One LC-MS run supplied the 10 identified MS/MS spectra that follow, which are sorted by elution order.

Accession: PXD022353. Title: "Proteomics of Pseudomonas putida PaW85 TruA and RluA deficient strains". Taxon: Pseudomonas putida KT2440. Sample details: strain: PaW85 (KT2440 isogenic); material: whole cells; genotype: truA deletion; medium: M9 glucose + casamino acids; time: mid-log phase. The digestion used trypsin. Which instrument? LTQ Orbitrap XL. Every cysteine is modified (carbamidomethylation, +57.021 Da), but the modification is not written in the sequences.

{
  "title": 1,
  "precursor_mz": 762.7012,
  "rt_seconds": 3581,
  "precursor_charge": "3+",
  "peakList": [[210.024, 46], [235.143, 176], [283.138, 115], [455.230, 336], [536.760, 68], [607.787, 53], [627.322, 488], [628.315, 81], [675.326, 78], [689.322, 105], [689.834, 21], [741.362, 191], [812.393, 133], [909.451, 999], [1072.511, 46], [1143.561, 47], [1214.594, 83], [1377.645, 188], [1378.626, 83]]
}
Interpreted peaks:
| m/z | ion |
|---|---|
| 627.322 | y6 |
| 741.362 | y7 |
| 812.393 | y8 |
| 909.451 | y9 |
| 455.230 | y9^2 |
| 1072.511 | y10 |
| 536.760 | y10^2 |
| 675.326 | y19^3 |
| 1143.561 | b10 |
| 1214.594 | b11 |
| 607.787 | b11^2 |
| 1377.645 | b12 |
| 689.322 | b12^2 |
| 235.143 | a2 |
| 283.138 | internal PAN |
Matches: {"YVDNHGKVTEAYPANPNGSPR": "high", "FVDNHGKVTESYPANPNGSPR": "very low"}
The evidence is split between these peptides.
Modifications: none
Theoretical neutral mass: 2285.0825 Da
Precursor error: -0.3 ppm
Share of listed intensity explained: 93%
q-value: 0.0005

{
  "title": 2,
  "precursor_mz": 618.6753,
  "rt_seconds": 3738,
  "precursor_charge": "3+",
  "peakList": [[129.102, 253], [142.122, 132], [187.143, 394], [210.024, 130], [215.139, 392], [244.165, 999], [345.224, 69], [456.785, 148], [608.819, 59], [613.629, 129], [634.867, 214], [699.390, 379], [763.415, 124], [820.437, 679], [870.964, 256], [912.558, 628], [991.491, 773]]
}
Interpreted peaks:
| m/z | ion |
|---|---|
| 912.558 | y8 |
| 456.785 | y8^2 |
| 634.867 | y11^2 |
| 699.390 | y12^2 |
| 763.415 | y13^2 |
| 820.437 | y14^2 |
| 870.964 | y15^2 |
| 215.139 | b2 |
| 129.102 | y1-H2O |
| 187.143 | a2 |
Matches: {"LTNQEDQLPAKDVVRK": "high"}
Modifications: none
Theoretical neutral mass: 1853.0007 Da
Precursor error: +1.8 ppm
Share of listed intensity explained: 60%
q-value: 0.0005

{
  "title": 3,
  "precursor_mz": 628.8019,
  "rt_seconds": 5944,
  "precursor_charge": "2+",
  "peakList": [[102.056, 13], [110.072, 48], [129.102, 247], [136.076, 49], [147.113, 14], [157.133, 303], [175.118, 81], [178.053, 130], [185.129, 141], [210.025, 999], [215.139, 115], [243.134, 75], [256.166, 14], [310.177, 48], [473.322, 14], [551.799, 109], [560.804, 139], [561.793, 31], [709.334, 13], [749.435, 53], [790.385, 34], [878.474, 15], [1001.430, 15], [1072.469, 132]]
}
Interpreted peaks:
| m/z | ion |
|---|---|
| 147.113 | y1 |
| 310.177 | y2 |
| 709.334 | y5 |
| 1001.430 | y7 |
| 1072.469 | y8 |
| 185.129 | b2 |
| 256.166 | b3 |
| 129.102 | y1-H2O |
| 157.133 | a2 |
| 102.056 | E immonium |
| 110.072 | H immonium |
| 136.076 | Y immonium |
Matches: {"AIAYEFHDYK": "very high"}
Modifications: none
Theoretical neutral mass: 1255.5873 Da
Precursor error: +1.5 ppm
Share of listed intensity explained: 37%
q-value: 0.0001

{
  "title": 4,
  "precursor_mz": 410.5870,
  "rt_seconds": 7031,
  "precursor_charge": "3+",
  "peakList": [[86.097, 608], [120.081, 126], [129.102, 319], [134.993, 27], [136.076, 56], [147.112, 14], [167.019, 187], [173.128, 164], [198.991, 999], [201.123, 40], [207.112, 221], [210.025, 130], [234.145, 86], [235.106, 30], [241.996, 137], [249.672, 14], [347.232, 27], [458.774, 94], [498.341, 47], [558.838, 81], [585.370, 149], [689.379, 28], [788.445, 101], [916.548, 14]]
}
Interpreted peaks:
| m/z | ion |
|---|---|
| 147.112 | y1 |
| 234.145 | y2 |
| 347.232 | y3 |
| 689.379 | y6 |
| 788.445 | y7 |
| 916.548 | y8 |
| 458.774 | y8^2 |
| 558.838 | y10^2 |
| 201.123 | b2 |
| 129.102 | y1-H2O |
| 173.128 | a2 |
| 86.097 | L/I immonium |
Matches: {"LSLKVNEVLSK": "very high"}
Modifications: none
Theoretical neutral mass: 1228.7391 Da
Precursor error: +0.1 ppm
Share of listed intensity explained: 43%
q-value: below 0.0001

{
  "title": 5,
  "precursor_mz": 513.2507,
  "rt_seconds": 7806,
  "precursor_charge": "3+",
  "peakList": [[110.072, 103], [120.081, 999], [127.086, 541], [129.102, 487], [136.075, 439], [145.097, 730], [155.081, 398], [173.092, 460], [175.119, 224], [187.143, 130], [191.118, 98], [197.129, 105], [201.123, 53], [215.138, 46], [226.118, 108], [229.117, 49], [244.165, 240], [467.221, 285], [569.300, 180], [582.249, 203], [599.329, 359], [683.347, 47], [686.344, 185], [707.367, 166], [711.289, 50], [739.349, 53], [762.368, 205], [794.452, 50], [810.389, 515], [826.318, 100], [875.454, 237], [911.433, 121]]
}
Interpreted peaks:
| m/z | ion |
|---|---|
| 175.119 | y1 |
| 467.221 | y3 |
| 582.249 | y4 |
| 711.289 | y5 |
| 826.318 | y6 |
| 599.329 | b5 |
| 136.075 | Y immonium |
Matches: {"KLLDELDEDYER": "very high"}
Modifications: none
Theoretical neutral mass: 1536.7308 Da
Precursor error: -0.3 ppm
Share of listed intensity explained: 21%
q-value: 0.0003

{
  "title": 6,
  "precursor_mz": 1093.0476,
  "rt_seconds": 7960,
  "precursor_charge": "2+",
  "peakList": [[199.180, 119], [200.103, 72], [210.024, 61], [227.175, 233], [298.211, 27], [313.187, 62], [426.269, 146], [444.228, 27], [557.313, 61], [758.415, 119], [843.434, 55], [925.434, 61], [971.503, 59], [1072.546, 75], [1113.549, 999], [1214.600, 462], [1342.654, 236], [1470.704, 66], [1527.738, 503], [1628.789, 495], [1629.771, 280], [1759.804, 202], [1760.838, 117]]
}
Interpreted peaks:
| m/z | ion |
|---|---|
| 758.415 | y8 |
| 1113.549 | y11 |
| 1214.600 | y12 |
| 1342.654 | y13 |
| 1470.704 | y14 |
| 1527.738 | y15 |
| 1628.789 | y16 |
| 1759.804 | y17 |
| 227.175 | b2 |
| 298.211 | b3 |
| 426.269 | b4 |
| 557.313 | b5 |
| 843.434 | b8 |
| 971.503 | b9 |
| 1072.546 | b10 |
| 313.187 | y4-H2O |
| 199.180 | a2 |
| 200.103 | internal AQ |
| 444.228 | internal LAQM |
Matches: {"LLAQMTGQQTPEEAREAAAVA": "very high"}
Modifications: none
Theoretical neutral mass: 2184.0845 Da
Precursor error: -1.8 ppm
Share of listed intensity explained: 89%
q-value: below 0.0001

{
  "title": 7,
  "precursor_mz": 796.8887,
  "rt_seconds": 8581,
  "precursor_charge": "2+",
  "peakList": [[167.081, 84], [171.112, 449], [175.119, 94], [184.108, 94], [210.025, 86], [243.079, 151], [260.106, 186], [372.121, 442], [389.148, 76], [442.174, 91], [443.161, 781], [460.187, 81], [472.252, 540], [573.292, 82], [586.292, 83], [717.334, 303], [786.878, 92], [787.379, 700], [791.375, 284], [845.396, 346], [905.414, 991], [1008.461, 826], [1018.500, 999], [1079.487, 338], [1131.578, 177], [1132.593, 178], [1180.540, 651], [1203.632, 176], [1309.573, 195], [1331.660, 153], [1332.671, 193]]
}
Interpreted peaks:
| m/z | ion |
|---|---|
| 586.292 | y5 |
| 717.334 | y6 |
| 845.396 | y7 |
| 1008.461 | y8 |
| 1079.487 | y9 |
| 1180.540 | y10 |
| 1309.573 | y11 |
| 171.112 | b2 |
Matches: {"VALETAYQMAENRP": "very high"}
Modifications: none
Theoretical neutral mass: 1591.7664 Da
Precursor error: -2.3 ppm
Share of listed intensity explained: 32%
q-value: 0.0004
Likely interfering peptide: QMEAIINSMTPAER, 2+, precursor 795.88. Ions: y1 175.119, b2 260.106, b3 389.148, b4 460.187, y4 472.252, y7 791.375, y8 905.414, y9 1018.500, y10 1131.578, y12 1331.660

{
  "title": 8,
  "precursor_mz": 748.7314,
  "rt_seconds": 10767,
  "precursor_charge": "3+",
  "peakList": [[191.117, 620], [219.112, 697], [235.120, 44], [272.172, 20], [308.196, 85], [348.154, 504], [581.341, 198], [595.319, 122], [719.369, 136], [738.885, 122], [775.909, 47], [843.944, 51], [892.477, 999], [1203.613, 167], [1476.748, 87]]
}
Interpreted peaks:
| m/z | ion |
|---|---|
| 581.341 | y5 |
| 1476.748 | y13 |
| 738.885 | y13^2 |
| 843.944 | y15^2 |
| 892.477 | y16^2 |
| 219.112 | b2 |
| 348.154 | b3 |
| 191.117 | a2 |
| 235.120 | internal PH |
| 308.196 | internal LPP |
Matches: {"AFELPPLPYAHDALQPHISK": "high"}
Modifications: none
Theoretical neutral mass: 2243.1739 Da
Precursor error: -0.7 ppm
Share of listed intensity explained: 87%
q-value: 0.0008

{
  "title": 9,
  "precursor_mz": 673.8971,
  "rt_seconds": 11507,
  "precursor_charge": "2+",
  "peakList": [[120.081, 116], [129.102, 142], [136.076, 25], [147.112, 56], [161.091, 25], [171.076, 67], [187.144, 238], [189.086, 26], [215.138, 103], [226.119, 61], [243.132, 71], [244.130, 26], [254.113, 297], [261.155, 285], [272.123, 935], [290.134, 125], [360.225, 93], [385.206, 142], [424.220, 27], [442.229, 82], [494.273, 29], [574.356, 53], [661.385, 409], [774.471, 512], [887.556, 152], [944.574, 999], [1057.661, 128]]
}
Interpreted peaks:
| m/z | ion |
|---|---|
| 147.112 | y1 |
| 261.155 | y2 |
| 360.225 | y3 |
| 574.356 | y5 |
| 661.385 | y6 |
| 774.471 | y7 |
| 887.556 | y8 |
| 944.574 | y9 |
| 1057.661 | y10 |
| 189.086 | b2 |
| 290.134 | b3 |
| 129.102 | y1-H2O |
| 244.130 | y2-NH3 |
| 171.076 | b2-H2O |
| 272.123 | b3-H2O |
| 385.206 | b4-H2O |
| 442.229 | b5-H2O |
| 161.091 | a2 |
| 187.144 | internal TI-CO |
| 215.138 | internal TI |
Matches: {"STTIGILSTLVNK": "very high"}
Modifications: none
Theoretical neutral mass: 1345.7817 Da
Precursor error: -1.5 ppm
Share of listed intensity explained: 88%
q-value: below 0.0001

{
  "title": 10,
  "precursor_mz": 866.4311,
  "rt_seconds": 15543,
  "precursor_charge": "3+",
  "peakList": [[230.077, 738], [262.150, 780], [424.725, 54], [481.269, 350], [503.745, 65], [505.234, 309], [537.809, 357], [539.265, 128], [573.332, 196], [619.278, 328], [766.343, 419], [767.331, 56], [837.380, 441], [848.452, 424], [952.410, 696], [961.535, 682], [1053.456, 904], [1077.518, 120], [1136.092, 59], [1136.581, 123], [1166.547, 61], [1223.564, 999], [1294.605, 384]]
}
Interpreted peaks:
| m/z | ion |
|---|---|
| 262.150 | y2 |
| 505.234 | y5 |
| 619.278 | y6 |
| 766.343 | y7 |
| 837.380 | y8 |
| 952.410 | y9 |
| 1053.456 | y10 |
| 1166.547 | y11 |
| 1223.564 | y12 |
| 1294.605 | y13 |
| 1136.092 | y23^2 |
| 230.077 | b2 |
| 1077.518 | b11 |
Matches: {"DNPPPGVSLEAILAGLTDAFNGADSR": "very high"}
Modifications: none
Theoretical neutral mass: 2596.2769 Da
Precursor error: -2.1 ppm
Share of listed intensity explained: 72%
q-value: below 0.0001